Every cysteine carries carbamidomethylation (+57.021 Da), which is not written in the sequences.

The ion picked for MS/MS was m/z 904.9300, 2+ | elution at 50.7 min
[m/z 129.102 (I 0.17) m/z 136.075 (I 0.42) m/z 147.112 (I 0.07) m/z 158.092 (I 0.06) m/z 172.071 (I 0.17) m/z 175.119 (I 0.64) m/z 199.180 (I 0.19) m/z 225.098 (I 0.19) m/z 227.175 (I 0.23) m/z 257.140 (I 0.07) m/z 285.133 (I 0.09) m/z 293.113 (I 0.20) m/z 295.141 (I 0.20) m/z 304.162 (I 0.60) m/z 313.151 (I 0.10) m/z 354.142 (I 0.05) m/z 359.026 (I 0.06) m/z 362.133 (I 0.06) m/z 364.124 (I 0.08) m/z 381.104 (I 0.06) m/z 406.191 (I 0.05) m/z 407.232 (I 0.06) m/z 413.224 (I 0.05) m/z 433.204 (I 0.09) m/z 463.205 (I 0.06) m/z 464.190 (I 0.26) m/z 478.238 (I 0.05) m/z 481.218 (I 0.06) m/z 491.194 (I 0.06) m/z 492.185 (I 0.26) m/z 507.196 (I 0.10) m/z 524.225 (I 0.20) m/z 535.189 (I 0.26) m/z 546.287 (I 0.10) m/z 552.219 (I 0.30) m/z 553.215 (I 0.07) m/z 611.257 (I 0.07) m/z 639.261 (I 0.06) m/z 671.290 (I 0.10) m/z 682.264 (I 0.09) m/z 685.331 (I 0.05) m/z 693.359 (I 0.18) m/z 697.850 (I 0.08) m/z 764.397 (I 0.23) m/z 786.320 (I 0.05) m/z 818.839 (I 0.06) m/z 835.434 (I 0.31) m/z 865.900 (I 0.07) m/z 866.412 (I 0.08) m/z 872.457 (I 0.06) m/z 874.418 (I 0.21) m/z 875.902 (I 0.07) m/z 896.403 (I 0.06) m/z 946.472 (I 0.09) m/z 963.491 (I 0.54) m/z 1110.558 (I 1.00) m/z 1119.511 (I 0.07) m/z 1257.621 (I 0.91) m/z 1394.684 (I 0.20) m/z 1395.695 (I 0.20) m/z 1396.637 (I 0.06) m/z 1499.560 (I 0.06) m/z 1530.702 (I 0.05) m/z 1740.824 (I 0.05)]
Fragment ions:
* 175.119 = y1 +R
* 304.162 = y2 +E
* 433.204 = y3 +E
* 546.287 = y4 +L
* 693.359 = y5 +F
* 764.397 = y6 +A
* 835.434 = y7 +A
* 963.491 = y8 +Q
* 1110.558 = y9 +F
* 1257.621 = y10 +F
* 1394.684 = y11 +H
* 697.850 = y11++
* 172.071 = b1 +(+43.01)-Q
* 552.219 = b4 +QDH
* 158.092 = y1-NH3
* 946.472 = y8-NH3
* 535.189 = b4-NH3
* 682.264 = b5-NH3
* 524.225 = a4
* 896.403 = prec-NH3++
* 257.140 = internal HF-CO
* 285.133 = internal HF
* 1395.695 = y11 iso1
ID: (+43.01)-QQDHFFQAAFLEER [fairly high, 90%]
Mods: carbamylation on the N-terminus; Chemical formula: C81H113N23O25; Error: +9.8 ppm; Intensity explained: 60%; Cleavages seen: 12 of 13; Protein's organism: Homo sapiens; Precursor neutral mass: 1807.845 Da; Order not fixed by the main ion series: Q2-D3

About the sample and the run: Sample species: Homo sapiens. Sample conditions: material: lung tissue; clinical group: adjacent non-tumor lung; method: label-free LC-MS/MS, Q Exactive, basic reversed-phase fractionation; fraction: bRPLC fraction 06. The digestion used trypsin. Fragmentation: HCD.